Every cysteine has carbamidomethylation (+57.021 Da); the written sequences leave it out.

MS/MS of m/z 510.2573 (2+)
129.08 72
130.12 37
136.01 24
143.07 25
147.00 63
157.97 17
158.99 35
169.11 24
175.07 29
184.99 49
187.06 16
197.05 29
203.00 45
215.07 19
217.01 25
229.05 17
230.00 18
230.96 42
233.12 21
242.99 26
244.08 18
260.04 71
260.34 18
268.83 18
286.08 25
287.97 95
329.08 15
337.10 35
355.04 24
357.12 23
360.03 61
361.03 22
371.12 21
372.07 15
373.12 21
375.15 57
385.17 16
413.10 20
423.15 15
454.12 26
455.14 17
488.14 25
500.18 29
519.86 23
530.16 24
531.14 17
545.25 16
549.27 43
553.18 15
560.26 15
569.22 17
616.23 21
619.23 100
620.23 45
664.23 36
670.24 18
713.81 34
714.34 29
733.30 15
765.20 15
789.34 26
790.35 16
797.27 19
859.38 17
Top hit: DDGIMIDLK
P(correct): 0.99
Mods: none; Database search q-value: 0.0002; Measured neutral mass: 1018.500 Da
Explained peaks: y1 147.00; y3 375.15; y4 488.14; y5 619.23; y7 789.34; b2 230.96; b3 287.97; y1-H2O 129.08; y3-H2O 357.12; y6-H2O 714.34; a2 203.00; y2 or a3 260.04; y5 13C 620.23; y7 13C 790.35

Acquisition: Source organism: Trichodesmium erythraeum IMS101. Sample conditions: strain: IMS101. Enzyme used for proteolysis: trypsin. What were the spectra measured on? Orbitrap Fusion. Fragment masses are of low resolution, good to about 0.5 m/z.